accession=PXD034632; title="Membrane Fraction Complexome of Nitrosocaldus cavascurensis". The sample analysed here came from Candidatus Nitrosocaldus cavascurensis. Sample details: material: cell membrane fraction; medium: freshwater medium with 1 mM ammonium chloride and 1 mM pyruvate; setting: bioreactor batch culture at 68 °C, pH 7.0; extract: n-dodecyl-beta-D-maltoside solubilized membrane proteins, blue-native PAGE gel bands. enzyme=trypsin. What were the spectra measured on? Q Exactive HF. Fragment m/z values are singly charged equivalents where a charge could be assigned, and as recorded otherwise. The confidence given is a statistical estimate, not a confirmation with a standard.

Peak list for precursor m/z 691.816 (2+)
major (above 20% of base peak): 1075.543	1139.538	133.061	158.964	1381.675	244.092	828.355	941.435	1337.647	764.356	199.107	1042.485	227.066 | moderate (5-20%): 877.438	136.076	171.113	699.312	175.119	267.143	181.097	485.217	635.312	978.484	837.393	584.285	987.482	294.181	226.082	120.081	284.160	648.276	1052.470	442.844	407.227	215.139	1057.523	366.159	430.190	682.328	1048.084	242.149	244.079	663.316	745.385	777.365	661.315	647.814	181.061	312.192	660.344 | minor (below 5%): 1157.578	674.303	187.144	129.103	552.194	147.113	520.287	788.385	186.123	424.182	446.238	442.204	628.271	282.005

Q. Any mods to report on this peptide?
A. Yes, specifically oxidation on M10.

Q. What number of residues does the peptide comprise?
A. 11 residues in total.

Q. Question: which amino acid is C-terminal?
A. R = arginine.

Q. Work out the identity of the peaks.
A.
175.119  y1 +R
485.217  y3 +YM[+15.9949]
584.285  y4 +V
699.312  y5 +D
828.355  y6 +E
941.435  y7 +L
1042.485  y8 +T
1139.538  y9 +P
244.092  b2 +DQ
520.287  y4-CH4SO
635.312  y5-CH4SO
764.356  y6-CH4SO
877.438  y7-CH4SO
978.484  y8-CH4SO
1075.543  y9-CH4SO
226.082  b2-H2O
227.066  b2-NH3
424.182  b4-H2O
294.181  int PTL-H2O
312.192  int PTL
136.076  imm(Y)

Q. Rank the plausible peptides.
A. DQPTLEDVYM[+15.9949]R (high, 99%)